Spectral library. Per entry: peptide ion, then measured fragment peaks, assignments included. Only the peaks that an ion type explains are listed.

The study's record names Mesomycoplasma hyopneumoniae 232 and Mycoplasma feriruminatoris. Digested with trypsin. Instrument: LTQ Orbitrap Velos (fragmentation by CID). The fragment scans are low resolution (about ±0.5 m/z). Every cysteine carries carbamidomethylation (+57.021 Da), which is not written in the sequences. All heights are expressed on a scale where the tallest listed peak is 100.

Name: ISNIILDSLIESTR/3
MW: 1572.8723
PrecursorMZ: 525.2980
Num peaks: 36
201.1 2 b(2)
276.2 3 y(2)
298.2 4 b(3)-NH3
303.2 13 y(5)++
315.2 3 b(3)
363.3 24 y(3)
364.3 3 y(3) M+1
411.2 6 b(4)-NH3
419.8 10 b(8)-H2O++
428.4 15 b(4)
460.8 10 y(8)++
474.3 7 y(4)-H2O
476.4 38 b(9)-H2O++
485.3 12 b(9)++
492.2 100 y(4)
493.3 9 y(4) M+1
541.4 26 b(5)
542.3 8 b(5) M+1
573.7 12 y(10)++
605.3 79 y(5)
637.4 6 b(6)-NH3
654.4 18 b(6)
655.4 6 b(6) M+1
687.4 2 y(12)++
769.5 9 b(7)
770.4 2 b(7) M+1
788.4 33 y(7)-NH3
789.4 15 y(7)-NH3 M+1
805.5 2 y(7)
838.5 27 b(8)-H2O
856.5 14 b(8)
857.4 4 b(8) M+1
920.6 4 y(8)
969.5 27 b(9)
970.7 4 b(9) M+1
1082.7 2 b(10)
Certainty: 99%

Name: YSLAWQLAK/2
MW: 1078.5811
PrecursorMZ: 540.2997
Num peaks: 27
218.2 6 y(2)
223.1 15 a(2)
233.1 7 b(2)-H2O
251.1 22 b(2)
331.3 6 y(3)
346.2 33 b(3)-H2O
364.2 10 b(3)
415.4 15 y(7)++
417.2 5 b(4)-H2O
435.2 18 b(4)
459.3 26 y(4)
460.2 5 y(4) M+1
621.3 5 b(5)
645.4 100 y(5)
646.4 27 y(5) M+1
716.5 92 y(6)
717.5 27 y(6) M+1
829.6 80 y(7)
830.6 25 y(7) M+1
844.6 3 b(7)-H2O
862.5 4 b(7)
898.6 4 y(8)-H2O
915.5 6 b(8)-H2O
916.6 19 y(8)
917.6 9 y(8) M+1
933.6 6 b(8)
934.7 3 b(8) M+1
Certainty: 99%

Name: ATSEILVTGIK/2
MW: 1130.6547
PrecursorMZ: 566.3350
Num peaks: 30
173.0 4 b(2)
317.2 8 y(3)
371.1 5 b(4)-H2O
389.1 9 b(4)
418.2 23 y(4)
419.3 4 y(4) M+1
471.4 100 y(9)-H2O++
480.5 11 y(9)++
484.3 12 b(5)-H2O
502.3 12 b(5)
503.3 3 b(5) M+1
517.3 36 y(5)
518.3 8 y(5) M+1
531.0 10 y(10)++
597.4 6 b(6)-H2O
615.3 8 b(6)
630.4 58 y(6)
631.5 10 y(6) M+1
696.4 5 b(7)-H2O
714.4 7 b(7)
743.5 32 y(7)
744.4 6 y(7) M+1
815.5 6 b(8)
872.5 13 y(8)
873.6 4 y(8) M+1
941.6 3 y(9)-H2O
959.6 44 y(9)
960.6 9 y(9) M+1
985.6 8 b(10)
986.6 4 b(10) M+1
Certainty: 99%

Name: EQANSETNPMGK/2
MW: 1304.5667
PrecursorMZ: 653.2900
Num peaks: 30
204.1 11 y(2)
240.1 19 b(2)-H2O
258.1 5 b(2)
311.1 11 b(3)-H2O
335.2 4 y(3)
425.1 19 b(4)-H2O
432.2 100 y(4)
433.3 15 y(4) M+1
512.2 32 b(5)-H2O
524.8 9 y(10)++
528.3 3 y(5)-H2O
546.2 39 y(5)
547.4 9 y(5) M+1
742.3 13 b(7)-H2O
776.4 37 y(7)
777.4 13 y(7) M+1
845.4 13 y(8)-H2O
856.4 9 b(8)-H2O
863.4 45 y(8)
864.4 15 y(8) M+1
874.4 4 b(8)
959.4 4 y(9)-H2O
960.5 7 y(9)-NH3
977.5 22 y(9)
978.5 11 y(9) M+1
1031.5 5 y(10)-NH3
1048.5 22 y(10)
1049.6 10 y(10) M+1
1084.5 4 b(10)-H2O
1085.5 4 b(10)-NH3
Certainty: 99%

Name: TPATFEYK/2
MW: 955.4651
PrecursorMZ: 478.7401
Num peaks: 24
171.1 4 a(2)
199.1 6 b(2)
252.1 3 b(3)-H2O
270.1 5 b(3)
292.2 3 y(2)-H2O
310.2 32 y(2)
419.4 20 y(7)-H2O++
428.3 100 y(7)++
439.3 3 y(3)
586.3 14 y(4)
587.3 4 y(4) M+1
629.3 11 b(6)-H2O
630.3 4 b(6)-H2O M+1
647.3 17 b(6)
648.4 4 b(6) M+1
687.3 20 y(5)
688.4 7 y(5) M+1
740.4 3 y(6)-H2O
758.4 36 y(6)
759.4 14 y(6) M+1
792.4 2 b(7)-H2O
810.5 2 b(7)
855.5 7 y(7)
856.4 3 y(7) M+1
Certainty: 99%

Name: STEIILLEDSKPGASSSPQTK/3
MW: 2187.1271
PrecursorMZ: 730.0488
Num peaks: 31
300.1 5 b(3)-H2O
318.1 6 b(3)
431.2 11 b(4)
473.4 6 y(4)
480.4 100 y(10)++
526.3 11 b(5)-H2O
544.4 54 b(5) or y(11)++
560.3 7 y(5)
588.0 33 y(12)++
639.4 9 b(6)-H2O
645.4 45 y(13)++
647.4 15 y(6)
657.3 20 b(6)
658.4 6 b(6) M+1
692.4 6 b(13)++
734.4 13 y(7)
752.5 9 b(7)-H2O
766.5 81 y(15)++
770.5 14 b(7)
805.1 14 y(8)
823.1 94 y(16)++
858.6 4 b(17)++
862.5 11 y(9)
879.7 60 y(17)++
959.5 46 y(10)
960.6 16 y(10) M+1
1000.8 16 y(19)++
1101.6 16 b(10)
1102.6 9 b(10) M+1
1229.6 30 b(11)
1230.7 21 b(11) M+1
Certainty: 99%